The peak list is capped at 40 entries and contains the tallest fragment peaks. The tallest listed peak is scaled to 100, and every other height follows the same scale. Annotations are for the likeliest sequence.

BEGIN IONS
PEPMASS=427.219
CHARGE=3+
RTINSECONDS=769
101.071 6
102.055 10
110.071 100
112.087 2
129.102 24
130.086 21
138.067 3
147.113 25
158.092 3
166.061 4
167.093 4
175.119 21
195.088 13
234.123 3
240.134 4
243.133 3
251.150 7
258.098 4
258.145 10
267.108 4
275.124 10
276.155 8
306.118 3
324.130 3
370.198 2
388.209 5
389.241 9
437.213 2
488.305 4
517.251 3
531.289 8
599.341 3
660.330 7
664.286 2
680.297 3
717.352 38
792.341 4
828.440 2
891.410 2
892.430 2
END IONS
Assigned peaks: 147.11 = y1, 276.16 = y2, 389.24 = y3, 488.31 = y4, 892.43 = y7, 251.15 = b2, 388.21 = b3, 517.25 = b4, 664.29 = b5, 792.34 = b6, 891.41 = b7, 129.10 = y1-H2O, 130.09 = y1-NH3, 258.15 = y2-H2O, 599.34 = y5-NH3, 828.44 = y7-CH4SO, 370.20 = b3-H2O, 243.13 = int(LE), 267.11 = int(HE), 275.12 = int(HH), 101.07 = Imm-Q, 102.06 = Imm-E, 110.07 = Imm-H
Best match: IHHEM[Oxidation]QVLEK, 99%
Explained intensity: 68%
Source protein: Mediator of RNA polymerase II transcription subunit 4 (MED4, Q9NPJ6)
Species: Homo sapiens
Neutral mass: 1278.635 Da

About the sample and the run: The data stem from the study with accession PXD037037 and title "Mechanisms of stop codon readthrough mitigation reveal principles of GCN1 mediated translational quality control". Organisms in this study: Caenorhabditis elegans and Homo sapiens. The protein sample was treated with trypsin for digestion. Measured on Q Exactive HF (HCD).